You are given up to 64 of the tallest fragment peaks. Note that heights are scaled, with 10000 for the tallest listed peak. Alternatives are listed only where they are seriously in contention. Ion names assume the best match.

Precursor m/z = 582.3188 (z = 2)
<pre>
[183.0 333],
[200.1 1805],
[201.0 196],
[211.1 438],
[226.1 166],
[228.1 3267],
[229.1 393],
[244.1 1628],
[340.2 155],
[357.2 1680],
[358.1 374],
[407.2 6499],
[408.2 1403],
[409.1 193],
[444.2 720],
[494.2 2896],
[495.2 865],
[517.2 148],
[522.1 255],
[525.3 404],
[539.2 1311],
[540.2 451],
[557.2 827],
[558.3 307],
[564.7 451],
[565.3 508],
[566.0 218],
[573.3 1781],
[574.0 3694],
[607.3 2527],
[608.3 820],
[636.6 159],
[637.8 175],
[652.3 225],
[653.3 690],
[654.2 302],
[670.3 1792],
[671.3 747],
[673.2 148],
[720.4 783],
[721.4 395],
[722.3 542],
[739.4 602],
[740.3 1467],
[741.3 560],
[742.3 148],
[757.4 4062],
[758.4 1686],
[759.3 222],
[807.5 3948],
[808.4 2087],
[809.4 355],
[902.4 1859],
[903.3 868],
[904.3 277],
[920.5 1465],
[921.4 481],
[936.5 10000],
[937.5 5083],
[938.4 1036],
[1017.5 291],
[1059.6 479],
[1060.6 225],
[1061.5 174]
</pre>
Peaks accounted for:
244.1  y2
407.2  y3
494.2  y4
607.3  y5
720.4  y6
807.5  y7
936.5  y8
525.3  y9++
228.1  b2
357.2  b3
444.2  b4
557.2  b5
670.3  b6
757.4  b7
920.5  b8
1017.5  b9
226.1  y2-H2O
211.1  b2-NH3
340.2  b3-NH3
539.2  b5-H2O
652.3  b6-H2O
653.3  b6-NH3
739.4  b7-H2O
740.3  b7-NH3
902.4  b8-H2O
200.1  a2
573.3  prec-H2O++
358.1  b3 M+1
408.2  y3 M+1
495.2  y4 M+1
558.3  b5 M+1
608.3  y5 M+1
654.2  b6-NH3 M+1
671.3  b6 M+1
721.4  y6 M+1
741.3  b7-NH3 M+1
758.4  b7 M+1
808.4  y7 M+1
903.3  b8-H2O M+1
921.4  b8 M+1
937.5  y8 M+1
Peptide candidates:
- NLESILSYPK (very high)
Molecular formula: C53H86N12O17
Mass error: -0.3 ppm
Cleavages seen: 9 of 9
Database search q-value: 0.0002
Protein match: Plasma protease C1 inhibitor (SERPING1, P05155)
Location: 192-201
Species: Homo sapiens
Peptide ends: one end was not made by the enzyme

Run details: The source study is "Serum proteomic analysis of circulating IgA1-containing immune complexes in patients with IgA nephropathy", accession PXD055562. The sample material stems from Homo sapiens. The study asks which serum proteins travel with IgA1 in circulating immune complexes in IgA nephropathy. Serum IgA1 from patients and healthy controls was purified and separated by size exclusion chromatography into three molecular forms: immune complexes, polymeric IgA1 and monomeric IgA1. Each form was proteolytically digested and its proteome profiled by LC-MS. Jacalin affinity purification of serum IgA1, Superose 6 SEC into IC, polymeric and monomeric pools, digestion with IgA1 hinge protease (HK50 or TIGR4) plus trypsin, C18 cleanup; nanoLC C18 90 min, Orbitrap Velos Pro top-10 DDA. Conditions of this sample: material: blood serum; extract: monomeric IgA1 fraction. Digestion enzyme: trypsin. The peptides were measured on LTQ Orbitrap Velos. Fragment m/z values are accurate only to about 0.5.